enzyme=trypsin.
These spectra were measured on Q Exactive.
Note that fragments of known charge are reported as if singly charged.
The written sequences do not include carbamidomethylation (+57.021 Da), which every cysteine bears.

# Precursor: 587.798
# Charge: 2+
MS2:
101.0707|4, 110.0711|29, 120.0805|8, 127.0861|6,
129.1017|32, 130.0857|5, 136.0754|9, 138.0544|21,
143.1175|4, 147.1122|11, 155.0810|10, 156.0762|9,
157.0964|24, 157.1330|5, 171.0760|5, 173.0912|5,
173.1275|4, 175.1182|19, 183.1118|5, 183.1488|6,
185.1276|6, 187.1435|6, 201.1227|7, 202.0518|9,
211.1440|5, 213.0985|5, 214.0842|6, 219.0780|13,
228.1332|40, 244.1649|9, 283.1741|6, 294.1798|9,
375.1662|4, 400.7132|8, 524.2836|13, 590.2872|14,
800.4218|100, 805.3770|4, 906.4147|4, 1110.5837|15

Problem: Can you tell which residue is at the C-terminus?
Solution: Arginine [R].

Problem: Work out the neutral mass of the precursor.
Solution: Neutral mass = 2 × (m/z − 1.00728) = 1173.581 Da.

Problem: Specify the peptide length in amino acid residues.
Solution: The peptide has 11 residues.

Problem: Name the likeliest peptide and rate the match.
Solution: GVAM[+15.9949]PLSAQER
Confidence: very strong

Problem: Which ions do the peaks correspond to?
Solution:
m/z 101.0707: Q immonium
m/z 129.1017: a2
m/z 157.0964: b2
m/z 173.1275: internal-LS-CO
m/z 175.1182: y1
m/z 183.1118: internal-LS-H2O
m/z 183.1488: internal-PL-CO
m/z 201.1227: internal-LS
m/z 211.1440: internal-PL
m/z 219.0780: internal-AM[+15.9949]
m/z 228.1332: b3
m/z 375.1662: b4
m/z 400.7132: y7++
m/z 590.2872: y5
m/z 800.4218: y7

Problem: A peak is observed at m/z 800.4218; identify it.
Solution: The ion at m/z 800.4218 is y7, corresponding to the last 7 residues (PLSAQER), charge 1+.